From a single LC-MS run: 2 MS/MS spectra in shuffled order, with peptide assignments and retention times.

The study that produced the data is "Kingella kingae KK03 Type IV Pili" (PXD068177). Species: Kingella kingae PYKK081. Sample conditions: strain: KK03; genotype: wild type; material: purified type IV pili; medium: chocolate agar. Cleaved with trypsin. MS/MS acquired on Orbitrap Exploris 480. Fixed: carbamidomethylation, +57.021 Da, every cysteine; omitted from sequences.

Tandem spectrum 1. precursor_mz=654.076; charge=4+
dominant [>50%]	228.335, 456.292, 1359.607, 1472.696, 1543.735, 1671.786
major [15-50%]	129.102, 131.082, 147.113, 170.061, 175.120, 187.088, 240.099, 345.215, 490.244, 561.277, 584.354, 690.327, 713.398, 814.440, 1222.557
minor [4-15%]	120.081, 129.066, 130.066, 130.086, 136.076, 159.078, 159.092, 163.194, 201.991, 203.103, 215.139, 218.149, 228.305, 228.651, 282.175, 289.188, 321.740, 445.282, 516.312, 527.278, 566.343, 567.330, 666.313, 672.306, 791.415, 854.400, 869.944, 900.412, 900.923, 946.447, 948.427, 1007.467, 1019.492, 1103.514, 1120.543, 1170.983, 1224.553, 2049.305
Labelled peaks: y1 +R at 175.120, y4 +PAL at 456.292, y4²⁺ at 228.651, y5 +Q at 584.354, y6 +E at 713.398, y7 +T at 814.440, b4 at 490.244, b5 +A at 561.277, b6 +E at 690.327, b8 +QQ at 946.447, b10 +FE at 1222.557, b11 +H at 1359.607, b12 +L at 1472.696, b13 +A at 1543.735, b14 +Q at 1671.786, b15²⁺ +Q at 900.412, y5-NH3 at 567.330, y9-NH3²⁺ at 527.278, b6-H2O at 672.306, immonium F at 120.081
Hits: {"RFADAEQQFEHLAQQTEQPALR": 0.99}
RT (min): 75.9

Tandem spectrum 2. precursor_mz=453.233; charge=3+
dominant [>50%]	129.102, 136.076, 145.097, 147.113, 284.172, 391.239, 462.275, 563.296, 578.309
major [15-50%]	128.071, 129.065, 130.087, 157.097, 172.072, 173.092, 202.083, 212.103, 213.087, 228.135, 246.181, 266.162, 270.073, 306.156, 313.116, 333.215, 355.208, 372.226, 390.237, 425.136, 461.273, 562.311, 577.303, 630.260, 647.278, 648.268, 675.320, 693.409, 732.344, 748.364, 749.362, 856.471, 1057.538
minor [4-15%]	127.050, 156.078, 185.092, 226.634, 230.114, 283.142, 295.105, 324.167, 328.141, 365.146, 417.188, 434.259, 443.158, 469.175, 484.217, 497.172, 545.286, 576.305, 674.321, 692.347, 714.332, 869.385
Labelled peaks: y1 +K at 147.113, y2 +H at 284.172, y3 +A at 355.208, y4²⁺ +P at 226.634, y6 +LQ at 693.409, y7 +Y at 856.471, y9 +SN at 1057.538, b2 +GA at 129.065, b3 +T at 230.114, y1-H2O at 129.102, y1-NH3 at 130.087, y2-H2O at 266.162, y5-NH3 at 563.296, b3-H2O at 212.103, b4-H2O at 283.142, b6-H2O at 484.217, b7-H2O at 647.278, b7-NH3 at 648.268, int PAH at 306.156, int SNY at 365.146, immonium Y at 136.076
Hits: {"GATASNYLQPAHK": 0.99}
RT (min): 32.6